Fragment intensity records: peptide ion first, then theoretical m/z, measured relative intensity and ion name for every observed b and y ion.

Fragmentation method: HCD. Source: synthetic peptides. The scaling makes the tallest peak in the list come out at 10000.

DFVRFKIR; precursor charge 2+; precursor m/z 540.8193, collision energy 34
[175.119,5298] [y1]
[263.103,1200] [b2]
[288.203,600] [y2]
[360.237,200] [y5^2+]
[362.171,200] [b3]
[409.772,300] [y6^2+]
[416.298,200] [y3]
[453.763,300] [b7^2+]
[483.306,10000] [y7^2+]
[518.272,500] [b4]
[563.366,1300] [y4]
[793.436,900] [b6]
[906.520,700] [b7]